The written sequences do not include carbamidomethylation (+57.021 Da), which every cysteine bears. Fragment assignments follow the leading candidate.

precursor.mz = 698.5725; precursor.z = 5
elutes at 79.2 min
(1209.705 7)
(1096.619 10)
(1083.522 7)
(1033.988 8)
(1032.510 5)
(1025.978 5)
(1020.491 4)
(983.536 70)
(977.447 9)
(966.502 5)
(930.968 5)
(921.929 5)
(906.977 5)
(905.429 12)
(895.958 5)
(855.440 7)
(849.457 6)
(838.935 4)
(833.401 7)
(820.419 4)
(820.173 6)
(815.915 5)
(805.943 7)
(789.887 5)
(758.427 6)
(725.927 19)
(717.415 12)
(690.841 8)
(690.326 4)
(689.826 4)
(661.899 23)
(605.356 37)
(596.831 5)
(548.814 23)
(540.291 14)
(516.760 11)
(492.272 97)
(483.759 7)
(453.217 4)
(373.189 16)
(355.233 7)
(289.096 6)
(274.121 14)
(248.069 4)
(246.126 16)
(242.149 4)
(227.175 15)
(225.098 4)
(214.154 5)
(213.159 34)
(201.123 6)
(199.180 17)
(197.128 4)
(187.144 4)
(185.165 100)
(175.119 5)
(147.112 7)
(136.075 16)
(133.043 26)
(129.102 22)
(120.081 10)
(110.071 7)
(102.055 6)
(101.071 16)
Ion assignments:
147.112  y1 +K
758.427  y6
983.536  y8 +PQ
492.272  y8(2+)
1096.619  y9 +I
548.814  y9(2+)
1209.705  y10 +I
605.356  y10(2+)
661.899  y11(2+) +I
725.927  y12(2+) +Q
805.943  y13(2+) +C
849.457  y14(2+) +S
213.159  b2 +VI
373.189  b3 +C
838.935  b15(2+)
895.958  b16(2+) +N
1083.522  b19(2+) +SCQ
129.102  y1-H2O
966.502  y8-NH3
483.759  y8-NH3(2+)
717.415  y12-NH3(2+)
930.968  b17-NH3(2+)
185.165  a2
199.180  int IL-CO
201.123  int LS
214.154  int QI-CO
225.098  int SH
227.175  int IL
242.149  int QI
246.126  int IC-CO
248.069  int SC
274.121  int IC
289.096  int CQ
355.233  int QII
101.071  immonium Q
110.071  immonium H
133.043  immonium C(cam)
Peptide call: VICILSHPIKNTNDANSCQIIIPQNQVNRK as its M+1 isotope
ID confidence: 0.90
Intensity explained: 79%; Bond coverage: 12 of 29; Protein: Rab GDP dissociation inhibitor beta (GDI2, P50395); Residues: 300-329; Taxon: Homo sapiens

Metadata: The sample material stems from Homo sapiens. Protein cleavage by trypsin. The data were collected using HCD fragmentation.